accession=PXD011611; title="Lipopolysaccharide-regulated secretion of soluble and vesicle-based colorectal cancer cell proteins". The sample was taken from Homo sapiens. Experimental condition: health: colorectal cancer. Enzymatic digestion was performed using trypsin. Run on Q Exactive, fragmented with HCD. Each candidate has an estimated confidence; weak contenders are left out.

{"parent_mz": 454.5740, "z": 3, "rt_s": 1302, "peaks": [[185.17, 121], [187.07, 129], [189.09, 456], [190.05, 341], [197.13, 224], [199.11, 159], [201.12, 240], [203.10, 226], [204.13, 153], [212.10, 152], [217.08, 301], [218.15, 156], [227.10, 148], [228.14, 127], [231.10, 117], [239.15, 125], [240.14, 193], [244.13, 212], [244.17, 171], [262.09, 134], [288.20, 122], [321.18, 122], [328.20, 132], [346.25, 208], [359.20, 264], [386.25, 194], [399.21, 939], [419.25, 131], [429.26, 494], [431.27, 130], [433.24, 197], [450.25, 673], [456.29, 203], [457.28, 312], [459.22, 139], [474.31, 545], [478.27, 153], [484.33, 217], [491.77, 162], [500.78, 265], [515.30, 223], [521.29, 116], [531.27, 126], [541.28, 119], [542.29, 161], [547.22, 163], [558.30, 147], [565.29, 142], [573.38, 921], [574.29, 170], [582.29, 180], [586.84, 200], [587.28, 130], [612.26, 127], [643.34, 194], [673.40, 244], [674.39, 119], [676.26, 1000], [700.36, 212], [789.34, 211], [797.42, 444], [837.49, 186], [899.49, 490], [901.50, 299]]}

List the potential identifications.
[Acetyl]-M[Oxidation]DKNELVQKAK
Assignment confidence: near certain, 99%

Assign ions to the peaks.
b1 at 190.05, y2-NH3 at 201.12, y2 at 218.15, QKA internal at 328.20, y3 at 346.25, prec-CH4SO+++ at 433.24, y4-H2O at 456.29, y4-NH3 at 457.28, y4 at 474.31, b4 at 547.22, y5 at 573.38, y10++ at 586.84, b5-CH4SO at 612.26, b5 at 676.26, b6 at 789.34